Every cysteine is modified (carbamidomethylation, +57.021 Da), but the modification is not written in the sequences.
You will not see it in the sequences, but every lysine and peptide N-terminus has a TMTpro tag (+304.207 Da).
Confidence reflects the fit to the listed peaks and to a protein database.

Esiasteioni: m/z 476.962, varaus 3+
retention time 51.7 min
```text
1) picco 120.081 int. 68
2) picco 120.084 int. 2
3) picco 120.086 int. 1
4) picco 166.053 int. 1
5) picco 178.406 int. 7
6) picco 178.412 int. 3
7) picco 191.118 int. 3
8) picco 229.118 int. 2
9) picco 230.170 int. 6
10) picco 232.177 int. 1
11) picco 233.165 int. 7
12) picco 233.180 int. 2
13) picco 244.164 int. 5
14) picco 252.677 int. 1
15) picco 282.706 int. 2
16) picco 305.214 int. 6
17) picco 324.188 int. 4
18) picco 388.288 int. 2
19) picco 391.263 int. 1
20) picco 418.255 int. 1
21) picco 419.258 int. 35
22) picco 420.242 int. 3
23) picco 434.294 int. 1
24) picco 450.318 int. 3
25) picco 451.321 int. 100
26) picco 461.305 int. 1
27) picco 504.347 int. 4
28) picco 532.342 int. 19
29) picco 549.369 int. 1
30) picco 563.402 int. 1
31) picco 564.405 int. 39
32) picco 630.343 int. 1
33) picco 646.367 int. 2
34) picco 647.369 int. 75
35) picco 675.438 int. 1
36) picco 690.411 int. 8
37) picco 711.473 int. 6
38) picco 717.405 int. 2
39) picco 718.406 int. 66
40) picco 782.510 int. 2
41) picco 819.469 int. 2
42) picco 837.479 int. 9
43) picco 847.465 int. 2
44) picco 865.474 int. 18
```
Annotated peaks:
- 451.321: y1
- 564.405: y2
- 282.706: y2++
- 711.473: y3
- 782.510: y4
- 419.258: b1
- 532.342: b2
- 647.369: b3
- 718.406: b4
- 865.474: b5
- 434.294: y1-NH3
- 630.343: b3-NH3
- 847.465: b5-H2O
- 391.263: a1
- 504.347: a2
- 690.411: a4
- 837.479: a5
- 229.118: int(ID)
- 120.081: F immonium
- 305.214: tag ion
Best hit: NIDAFIK
Probability correct: 0.85
Could also be: NLDAFIK 0.15
Mods: only the fixed ones
Elemental formula: C54[13C]14H111N11[15N]4O17
Calculated monoisotopic mass: 1427.8633 Da
Explained intensity: 88%
Precursor neutral mass: 1427.864 Da

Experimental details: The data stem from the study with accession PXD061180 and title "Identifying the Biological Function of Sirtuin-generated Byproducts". In terms of species, the sample is from Homo sapiens. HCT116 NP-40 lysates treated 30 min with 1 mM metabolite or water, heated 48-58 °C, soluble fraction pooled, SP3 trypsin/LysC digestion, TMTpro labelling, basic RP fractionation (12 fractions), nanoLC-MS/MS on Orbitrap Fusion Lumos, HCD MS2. Recorded for this sample: strain: HCT116; material: cell lysate; extract: soluble fraction after 48-58 °C heat gradient; multiplexed treatments: water control, O-acetyl-ADP-ribose, ADP-ribose, nicotinamide, NAD, AMP (1 mM each). Proteolysis was carried out with trypsin. Setup: Orbitrap Fusion Lumos, HCD.